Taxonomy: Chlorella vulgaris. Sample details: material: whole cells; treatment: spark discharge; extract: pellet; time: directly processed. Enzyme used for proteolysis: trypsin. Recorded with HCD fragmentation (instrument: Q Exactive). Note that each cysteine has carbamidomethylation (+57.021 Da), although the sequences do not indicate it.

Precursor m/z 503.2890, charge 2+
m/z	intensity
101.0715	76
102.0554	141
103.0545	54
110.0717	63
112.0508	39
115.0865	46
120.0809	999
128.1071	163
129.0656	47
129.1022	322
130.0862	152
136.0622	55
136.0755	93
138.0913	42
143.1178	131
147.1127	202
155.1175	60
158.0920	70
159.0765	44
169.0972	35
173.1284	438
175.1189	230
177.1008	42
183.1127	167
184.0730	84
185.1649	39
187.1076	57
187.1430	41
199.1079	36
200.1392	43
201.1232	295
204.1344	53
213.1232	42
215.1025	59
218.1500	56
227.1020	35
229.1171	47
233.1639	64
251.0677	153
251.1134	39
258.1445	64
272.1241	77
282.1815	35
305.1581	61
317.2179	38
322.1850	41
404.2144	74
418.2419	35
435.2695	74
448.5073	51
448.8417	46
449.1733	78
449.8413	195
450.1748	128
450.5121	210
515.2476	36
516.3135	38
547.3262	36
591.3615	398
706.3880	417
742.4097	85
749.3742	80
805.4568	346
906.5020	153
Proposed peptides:
- VTVDGVIFR	0.99
PTMs: none | Calculated monoisotopic mass: 1004.5655 Da | Precursor error: -2.0 ppm | Matched intensity: 52% | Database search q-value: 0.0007 | Neutral mass: 1004.563 Da
Assigned peaks: y1 175.1189; y2 322.1850; y3 435.2695; y5 591.3615; y6 706.3880; y7 805.4568; y8 906.5020; b2 201.1232; y1-NH3 158.0920; y2-NH3 305.1581; y3-NH3 418.2419; b2-H2O 183.1127; b3-H2O 282.1815; a2 173.1284; VD-CO internal 187.1076; VD internal 215.1025; VDG internal 272.1241; Imm-F 120.0809